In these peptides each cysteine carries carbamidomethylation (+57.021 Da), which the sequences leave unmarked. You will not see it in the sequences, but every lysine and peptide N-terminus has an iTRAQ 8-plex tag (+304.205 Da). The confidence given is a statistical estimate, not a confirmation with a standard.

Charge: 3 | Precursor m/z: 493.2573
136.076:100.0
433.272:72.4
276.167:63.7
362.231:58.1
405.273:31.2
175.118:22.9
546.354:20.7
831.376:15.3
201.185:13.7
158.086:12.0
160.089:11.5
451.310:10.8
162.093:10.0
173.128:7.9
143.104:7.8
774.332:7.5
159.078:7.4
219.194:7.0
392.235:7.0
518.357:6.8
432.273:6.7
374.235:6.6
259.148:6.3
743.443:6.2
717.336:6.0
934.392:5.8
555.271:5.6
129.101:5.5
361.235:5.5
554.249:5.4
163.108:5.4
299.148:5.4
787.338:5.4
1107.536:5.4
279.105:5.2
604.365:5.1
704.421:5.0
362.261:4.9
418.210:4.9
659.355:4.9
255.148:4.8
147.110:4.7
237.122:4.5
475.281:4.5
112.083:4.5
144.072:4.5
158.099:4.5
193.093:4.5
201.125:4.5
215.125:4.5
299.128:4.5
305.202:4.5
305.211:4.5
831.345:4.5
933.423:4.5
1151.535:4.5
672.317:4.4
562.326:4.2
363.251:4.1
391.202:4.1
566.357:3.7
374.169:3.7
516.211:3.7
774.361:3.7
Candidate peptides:
1. GALTGGYYDTR [very strong]
PTMs: only the fixed ones | Molecular formula: C58[13C]7H100N17[15N]O21 | Calculated mass: 1476.7516 Da | Precursor mass error: -1.0 ppm | Organism: Felis catus | Measured neutral mass: 1476.750 Da | Residues the ladder does not order: G6-Y7, Y8-D9
Explained peaks:
136.076  Y immonium
175.118  y1
276.167  y2
305.211  whole tag
362.231  b1
374.169  y3-17
405.273  a2
433.272  b2
518.357  a3
546.354  b3
554.249  y4
704.421  b5
743.443  b6-18
774.332  y6
831.376  y7

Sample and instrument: Origin (species): Felis catus. The proteins had been digested by trypsin. These spectra were measured on TripleTOF 5600.